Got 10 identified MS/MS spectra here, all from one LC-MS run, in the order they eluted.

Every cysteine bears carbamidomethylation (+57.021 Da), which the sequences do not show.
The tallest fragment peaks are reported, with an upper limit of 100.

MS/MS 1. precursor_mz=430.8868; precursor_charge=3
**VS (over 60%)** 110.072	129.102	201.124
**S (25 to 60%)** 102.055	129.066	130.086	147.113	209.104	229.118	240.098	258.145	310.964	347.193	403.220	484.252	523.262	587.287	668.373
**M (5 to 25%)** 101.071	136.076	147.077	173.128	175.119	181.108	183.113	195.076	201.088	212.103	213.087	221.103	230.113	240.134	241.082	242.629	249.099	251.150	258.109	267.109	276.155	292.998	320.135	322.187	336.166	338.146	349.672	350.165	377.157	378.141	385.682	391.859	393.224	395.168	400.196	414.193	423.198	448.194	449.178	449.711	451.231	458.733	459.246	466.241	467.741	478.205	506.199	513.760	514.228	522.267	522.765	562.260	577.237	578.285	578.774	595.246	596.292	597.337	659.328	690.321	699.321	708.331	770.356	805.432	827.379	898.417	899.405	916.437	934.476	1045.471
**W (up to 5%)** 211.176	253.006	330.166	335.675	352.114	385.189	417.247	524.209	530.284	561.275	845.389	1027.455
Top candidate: VEQEHALHAEK [99%]
Mods: none | Formula: C55H87N17O19
Peaks accounted for: 101.071: Q immonium, 102.055: E immonium, 110.072: H immonium, 129.102: y1-H2O, 130.086: y1-NH3, 147.113: y1, 181.108: internal HA-CO, 201.088: internal AE, 201.124: a2, 209.104: internal HA, 229.118: b2, 230.113: internal EQ-CO, 240.098: internal EQ-H2O, 242.629: y4 2+, 249.099: internal EH-H2O, 251.150: internal LH, 258.109: internal EQ, 258.145: y2-H2O, 267.109: internal EH, 276.155: y2, 320.135: internal EHA-H2O, 322.187: internal HAL, 330.166: y3-NH3, 338.146: internal EHA, 347.193: y3, 377.157: internal QEH-H2O, 393.224: internal ALHA, 395.168: internal QEH, 403.220: y7 2+, 451.231: internal EHAL, 458.733: y8-H2O 2+, 459.246: internal HALH, 466.241: y4-H2O, 467.741: y8 2+, 484.252: y4, 522.765: y9-H2O 2+, 523.262: y9-NH3 2+, 524.209: internal EQEH, 587.287: y10-H2O 2+, 596.292: y10 2+, 597.337: y5, 668.373: y6, 805.432: y7, 934.476: y8

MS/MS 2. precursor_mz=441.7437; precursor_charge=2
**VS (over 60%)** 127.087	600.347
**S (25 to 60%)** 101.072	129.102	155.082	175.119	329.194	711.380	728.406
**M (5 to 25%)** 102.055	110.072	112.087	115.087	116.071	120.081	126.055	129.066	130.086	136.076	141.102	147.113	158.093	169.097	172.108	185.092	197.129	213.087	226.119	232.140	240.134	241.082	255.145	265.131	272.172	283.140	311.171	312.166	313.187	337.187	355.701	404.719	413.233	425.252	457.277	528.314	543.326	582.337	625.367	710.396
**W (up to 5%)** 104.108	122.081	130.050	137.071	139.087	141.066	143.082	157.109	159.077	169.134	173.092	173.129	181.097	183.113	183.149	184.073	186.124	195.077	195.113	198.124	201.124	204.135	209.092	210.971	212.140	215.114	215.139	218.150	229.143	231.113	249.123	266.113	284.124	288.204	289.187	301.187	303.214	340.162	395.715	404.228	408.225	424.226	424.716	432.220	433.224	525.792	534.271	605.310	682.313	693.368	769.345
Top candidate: GPQGTLGPR [99%]
Mods: none | Formula: C37H63N13O12
Peaks accounted for: 101.072: Q immonium, 112.087: R-NH3 immonium, 127.087: a2, 137.071: b2-H2O, 141.066: internal GT-H2O, 155.082: b2, 157.109: y1-H2O, 158.093: y1-NH3, 159.077: internal GT, 175.119: y1, 197.129: internal TL-H2O, 198.124: internal PQ-CO, 215.139: internal TL, 226.119: internal PQ, 255.145: a3, 265.131: b3-H2O, 266.113: b3-NH3, 272.172: y2, 283.140: b3, 312.166: y3-NH3, 329.194: y3, 340.162: b4, 355.701: y7-H2O 2+, 404.228: y8-H2O 2+, 404.719: y8-NH3 2+, 413.233: y8 2+, 425.252: y4-NH3, 543.326: y5, 582.337: y6-H2O, 600.347: y6, 710.396: y7-H2O, 711.380: y7-NH3, 728.406: y7

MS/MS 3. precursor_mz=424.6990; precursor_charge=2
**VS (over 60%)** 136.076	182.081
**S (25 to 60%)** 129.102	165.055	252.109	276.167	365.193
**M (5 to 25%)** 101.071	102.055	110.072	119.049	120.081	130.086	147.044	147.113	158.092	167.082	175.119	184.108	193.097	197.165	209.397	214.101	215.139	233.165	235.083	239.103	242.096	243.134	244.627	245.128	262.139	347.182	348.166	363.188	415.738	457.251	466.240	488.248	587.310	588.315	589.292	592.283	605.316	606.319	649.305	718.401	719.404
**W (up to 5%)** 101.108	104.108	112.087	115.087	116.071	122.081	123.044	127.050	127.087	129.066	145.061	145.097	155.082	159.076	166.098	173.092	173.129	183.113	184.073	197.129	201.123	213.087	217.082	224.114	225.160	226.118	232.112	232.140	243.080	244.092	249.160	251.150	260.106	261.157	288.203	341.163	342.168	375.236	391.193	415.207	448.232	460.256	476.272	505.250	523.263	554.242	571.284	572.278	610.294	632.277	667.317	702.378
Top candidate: NHLTGSGY [99%]
Mods: none | Formula: C36H53N11O13
Peaks accounted for: 110.072: H immonium, 136.076: Y immonium, 182.081: y1, 224.114: a2, 235.083: b2-NH3, 239.103: y2, 252.109: b2, 347.182: b3-H2O, 348.166: b3-NH3, 365.193: b3, 448.232: b4-H2O, 466.240: b4, 505.250: b5-H2O, 523.263: b5, 592.283: b6-H2O, 610.294: b6, 649.305: b7-H2O, 667.317: b7

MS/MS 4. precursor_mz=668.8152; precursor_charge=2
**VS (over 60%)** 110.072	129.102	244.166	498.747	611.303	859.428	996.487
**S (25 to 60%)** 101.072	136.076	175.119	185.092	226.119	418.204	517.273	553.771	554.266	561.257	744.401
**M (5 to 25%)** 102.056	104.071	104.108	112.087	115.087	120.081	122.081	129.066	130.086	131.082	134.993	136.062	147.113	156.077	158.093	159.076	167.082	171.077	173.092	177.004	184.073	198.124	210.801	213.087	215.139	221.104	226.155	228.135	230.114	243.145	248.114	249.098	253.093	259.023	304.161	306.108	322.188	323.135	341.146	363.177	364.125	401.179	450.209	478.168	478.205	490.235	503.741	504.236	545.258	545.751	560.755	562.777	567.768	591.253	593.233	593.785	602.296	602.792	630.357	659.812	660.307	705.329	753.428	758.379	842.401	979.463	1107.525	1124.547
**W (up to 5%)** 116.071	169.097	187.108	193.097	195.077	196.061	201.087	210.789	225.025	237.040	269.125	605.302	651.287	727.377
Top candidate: DPQHDNLVNER [99%]
Mods: none | Formula: C54H85N19O21
Peaks accounted for: 101.072: Q immonium, 102.056: E immonium, 110.072: H immonium, 112.087: R-NH3 immonium, 158.093: y1-NH3, 175.119: y1, 185.092: a2, 195.077: b2-H2O, 198.124: internal PQ-CO, 213.087: b2, 226.119: internal PQ, 228.135: internal NL, 253.093: internal HD, 304.161: y2, 323.135: b3-H2O, 341.146: b3, 363.177: internal PQH, 401.179: y3-NH3, 418.204: y3, 450.209: a4, 478.205: b4, 490.235: y8-NH3 2+, 498.747: y8 2+, 517.273: y4, 553.771: y9-H2O 2+, 554.266: y9-NH3 2+, 562.777: y9 2+, 593.233: b5, 602.296: y10-H2O 2+, 602.792: y10-NH3 2+, 611.303: y10 2+, 630.357: y5, 659.812: precursor-H2O 2+, 660.307: precursor-NH3 2+, 705.329: internal PQHDNL, 727.377: y6-NH3, 744.401: y6, 842.401: y7-NH3, 859.428: y7, 979.463: y8-NH3, 996.487: y8, 1107.525: y9-NH3, 1124.547: y9

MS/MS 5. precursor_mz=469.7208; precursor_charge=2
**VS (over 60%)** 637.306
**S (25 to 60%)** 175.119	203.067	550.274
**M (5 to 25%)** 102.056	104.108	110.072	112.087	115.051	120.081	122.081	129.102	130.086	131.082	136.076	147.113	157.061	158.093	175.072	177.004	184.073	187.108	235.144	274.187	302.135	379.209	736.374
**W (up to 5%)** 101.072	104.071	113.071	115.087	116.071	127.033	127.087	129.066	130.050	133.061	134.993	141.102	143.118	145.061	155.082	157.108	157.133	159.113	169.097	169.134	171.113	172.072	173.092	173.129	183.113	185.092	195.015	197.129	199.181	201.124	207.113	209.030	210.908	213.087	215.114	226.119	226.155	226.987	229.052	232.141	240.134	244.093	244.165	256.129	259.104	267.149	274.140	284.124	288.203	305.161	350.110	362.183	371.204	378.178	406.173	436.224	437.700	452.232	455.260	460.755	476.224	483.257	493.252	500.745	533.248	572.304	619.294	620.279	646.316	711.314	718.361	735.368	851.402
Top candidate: SDVSGNFGR [99%]
Mods: none | Formula: C38H59N13O15
Peaks accounted for: 112.087: R-NH3 immonium, 120.081: F immonium, 145.061: internal SG, 157.108: y1-H2O, 158.093: y1-NH3, 159.113: internal VS-CO, 169.097: internal VS-H2O, 172.072: internal GN, 175.072: a2, 175.119: y1, 187.108: internal VS, 203.067: b2, 215.114: y2-NH3, 232.141: y2, 259.104: internal SGN, 274.140: a3, 284.124: b3-H2O, 302.135: b3, 362.183: y3-NH3, 379.209: y3, 406.173: internal SGNF, 476.224: y4-NH3, 493.252: y4, 533.248: y5-NH3, 550.274: y5, 619.294: y6-H2O, 620.279: y6-NH3, 637.306: y6, 718.361: y7-H2O, 736.374: y7, 851.402: y8

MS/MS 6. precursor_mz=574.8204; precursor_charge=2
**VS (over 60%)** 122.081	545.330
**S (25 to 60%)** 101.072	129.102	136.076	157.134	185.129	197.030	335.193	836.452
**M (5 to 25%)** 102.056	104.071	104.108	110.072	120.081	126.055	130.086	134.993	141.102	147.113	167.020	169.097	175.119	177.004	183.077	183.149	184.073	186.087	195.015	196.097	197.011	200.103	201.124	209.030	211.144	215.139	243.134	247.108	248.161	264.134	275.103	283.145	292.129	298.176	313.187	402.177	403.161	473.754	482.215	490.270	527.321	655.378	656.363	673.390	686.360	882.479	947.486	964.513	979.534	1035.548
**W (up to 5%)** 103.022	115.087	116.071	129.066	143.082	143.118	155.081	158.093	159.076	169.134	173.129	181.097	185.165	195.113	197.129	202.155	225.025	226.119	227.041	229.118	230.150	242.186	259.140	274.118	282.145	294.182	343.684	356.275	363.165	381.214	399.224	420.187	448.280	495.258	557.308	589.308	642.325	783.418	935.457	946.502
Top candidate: LAQYQPISTK [99%]
Mods: none | Formula: C52H85N13O16
Peaks accounted for: 101.072: Q immonium, 129.102: y1-H2O, 130.086: y1-NH3, 136.076: Y immonium, 147.113: y1, 157.134: a2, 185.129: b2, 230.150: y2-H2O, 248.161: y2, 298.176: internal PIS, 313.187: b3, 335.193: y3, 363.165: internal AQY, 399.224: internal PIST, 420.187: internal QYQ, 448.280: y4, 473.754: y8-H2O 2+, 527.321: y5-H2O, 545.330: y5, 655.378: y6-H2O, 656.363: y6-NH3, 673.390: y6, 836.452: y7, 946.502: y8-H2O, 947.486: y8-NH3, 964.513: y8, 1035.548: y9

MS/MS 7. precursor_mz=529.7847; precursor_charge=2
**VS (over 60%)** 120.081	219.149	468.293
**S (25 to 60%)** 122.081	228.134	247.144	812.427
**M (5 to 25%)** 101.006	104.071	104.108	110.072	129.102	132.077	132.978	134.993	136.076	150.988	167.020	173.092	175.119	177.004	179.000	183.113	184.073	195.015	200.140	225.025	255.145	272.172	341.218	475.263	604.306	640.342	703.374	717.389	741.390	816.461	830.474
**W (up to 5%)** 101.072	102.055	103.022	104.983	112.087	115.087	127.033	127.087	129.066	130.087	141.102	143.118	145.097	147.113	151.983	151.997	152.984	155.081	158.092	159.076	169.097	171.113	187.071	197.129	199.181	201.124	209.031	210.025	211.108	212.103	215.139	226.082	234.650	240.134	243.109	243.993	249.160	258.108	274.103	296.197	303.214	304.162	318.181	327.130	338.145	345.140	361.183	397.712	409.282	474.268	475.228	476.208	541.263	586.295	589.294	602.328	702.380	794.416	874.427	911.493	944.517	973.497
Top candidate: FVATGDPVPR [99%]
Mods: none | Formula: C48H75N13O14
Peaks accounted for: 112.087: R-NH3 immonium, 120.081: F immonium, 143.118: internal VA-CO, 145.097: internal AT-CO, 155.081: internal AT-H2O, 158.092: y1-NH3, 159.076: internal TG, 171.113: internal VA, 173.092: internal AT, 175.119: y1, 197.129: internal PV, 219.149: a2, 247.144: b2, 255.145: y2-NH3, 272.172: y2, 274.103: internal TGD, 318.181: b3, 345.140: internal ATGD, 397.712: y8-H2O 2+, 468.293: y4, 640.342: y6, 741.390: y7, 794.416: y8-H2O, 812.427: y8, 911.493: y9

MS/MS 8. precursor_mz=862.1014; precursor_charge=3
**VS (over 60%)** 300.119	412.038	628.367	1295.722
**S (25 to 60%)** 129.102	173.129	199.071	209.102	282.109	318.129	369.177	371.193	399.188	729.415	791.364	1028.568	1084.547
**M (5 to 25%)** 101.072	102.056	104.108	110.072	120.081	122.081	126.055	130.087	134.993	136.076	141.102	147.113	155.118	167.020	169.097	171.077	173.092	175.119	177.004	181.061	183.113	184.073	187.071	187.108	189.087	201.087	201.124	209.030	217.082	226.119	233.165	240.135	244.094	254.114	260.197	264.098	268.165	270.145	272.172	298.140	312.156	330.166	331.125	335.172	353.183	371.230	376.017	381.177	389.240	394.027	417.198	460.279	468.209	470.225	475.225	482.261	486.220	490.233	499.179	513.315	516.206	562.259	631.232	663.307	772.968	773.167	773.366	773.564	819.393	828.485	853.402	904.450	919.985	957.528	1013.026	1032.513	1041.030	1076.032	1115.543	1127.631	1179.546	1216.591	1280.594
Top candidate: ESTVSGGENADNKPAVAEVTPAAEIK [99%]
Mods: none | Formula: C108H178N30O43
Peaks accounted for: 102.056: a1, 129.102: y1-H2O, 130.087: y1-NH3, 147.113: y1, 189.087: a2, 199.071: b2-H2O, 217.082: b2, 240.135: internal PAA, 244.094: internal GGE, 260.197: y2, 268.165: internal PAV, 270.145: internal TPA, 300.119: b3-H2O, 312.156: internal EVT-H2O, 318.129: b3, 330.166: internal EVT, 331.125: internal SGGE, 369.177: internal PAAE, 371.193: internal AVAE, 371.230: y3-H2O, 389.240: y3, 399.188: b4-H2O, 417.198: b4, 460.279: y4, 482.261: internal PAAEI, 486.220: b5-H2O, 628.367: y6, 729.415: y7, 828.485: y8, 957.528: y9, 1028.568: y10, 1032.513: y21-NH3 2+, 1041.030: y21 2+, 1076.032: y22-NH3 2+, 1084.547: y22 2+, 1127.631: y11, 1295.722: y13

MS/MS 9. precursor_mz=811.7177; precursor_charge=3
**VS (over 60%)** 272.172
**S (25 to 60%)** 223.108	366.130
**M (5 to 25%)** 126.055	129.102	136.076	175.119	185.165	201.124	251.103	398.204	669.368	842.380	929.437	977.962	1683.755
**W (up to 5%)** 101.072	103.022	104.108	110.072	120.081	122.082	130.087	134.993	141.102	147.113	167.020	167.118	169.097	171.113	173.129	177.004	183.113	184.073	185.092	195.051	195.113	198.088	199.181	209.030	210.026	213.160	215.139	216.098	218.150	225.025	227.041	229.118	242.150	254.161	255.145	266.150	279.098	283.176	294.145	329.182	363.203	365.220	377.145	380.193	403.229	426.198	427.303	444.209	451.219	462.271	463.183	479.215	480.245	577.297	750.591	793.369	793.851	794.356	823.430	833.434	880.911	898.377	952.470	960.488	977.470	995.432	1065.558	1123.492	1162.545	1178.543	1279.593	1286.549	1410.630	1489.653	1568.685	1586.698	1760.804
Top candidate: SYDIPPPAVDTDSDQYPGKDPR [90%]
Mods: none | Formula: C106H157N27O39
Peaks accounted for: 101.072: Q immonium, 136.076: Y immonium, 141.102: internal PA-CO, 167.118: internal PP-CO, 169.097: internal PA, 171.113: internal AV, 175.119: y1, 195.113: internal PP, 201.124: internal DI-CO, 223.108: a2, 229.118: internal DI, 251.103: b2, 254.161: y2-H2O, 255.145: y2-NH3, 266.150: internal PPA, 272.172: y2, 279.098: internal YD, 283.176: internal PGK, 363.203: internal PPPA, 365.220: internal PPAV, 366.130: b3, 398.204: internal PGKD, 451.219: a4, 462.271: internal PPPAV, 479.215: b4, 480.245: internal PPAVD, 577.297: internal PPPAVD, 669.368: y6, 880.911: y16 2+, 929.437: y17 2+, 960.488: y8, 977.962: y18 2+, 1162.545: y10, 1760.804: y16

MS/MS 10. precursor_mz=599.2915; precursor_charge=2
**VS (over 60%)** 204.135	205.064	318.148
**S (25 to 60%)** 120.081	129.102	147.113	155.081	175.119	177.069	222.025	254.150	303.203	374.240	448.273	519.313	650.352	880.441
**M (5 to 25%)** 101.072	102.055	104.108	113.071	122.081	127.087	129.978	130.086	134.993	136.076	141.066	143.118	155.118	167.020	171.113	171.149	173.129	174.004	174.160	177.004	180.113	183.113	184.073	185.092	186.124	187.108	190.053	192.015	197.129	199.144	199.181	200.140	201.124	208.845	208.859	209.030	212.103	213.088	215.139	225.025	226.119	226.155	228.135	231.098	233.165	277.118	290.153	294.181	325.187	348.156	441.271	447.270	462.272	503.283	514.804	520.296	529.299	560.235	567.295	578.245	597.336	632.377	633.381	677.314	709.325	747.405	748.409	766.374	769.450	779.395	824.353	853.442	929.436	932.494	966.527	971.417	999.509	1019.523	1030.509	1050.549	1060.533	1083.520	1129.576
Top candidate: M[+15.9949]GLTEFEAVGK [90%]
Mods: oxidation on M1 | Formula: C52H84N12O18S
Peaks accounted for: 102.055: E immonium, 120.081: F immonium, 129.102: y1-H2O, 130.086: y1-NH3, 141.066: b2-CH4SO, 147.113: y1, 177.069: a2, 186.124: y2-H2O, 187.108: y2-NH3, 204.135: y2, 205.064: b2, 228.135: internal AVG, 254.150: b3-CH4SO, 290.153: a3, 303.203: y3, 318.148: b3, 348.156: internal FEA, 374.240: y4, 503.283: y5, 567.295: precursor-CH4SO 2+, 650.352: y6, 779.395: y7, 824.353: b7, 880.441: y8, 1050.549: y10
Further peaks fit a co-eluting peptide: ISTM[+15.9949]DLGPAFK, 2+, precursor 598.30. Ions: 201.124: b2, 294.181: y2, 462.272: y4, 632.377: y6, 677.314: b6, 747.405: y7

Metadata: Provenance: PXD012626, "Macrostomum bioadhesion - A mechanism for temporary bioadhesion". Organism(s): Macrostomum lignano. Recorded for this sample: strain: DV1. The proteins had been digested by trypsin. Data were collected with HCD fragmentation on Q Exactive.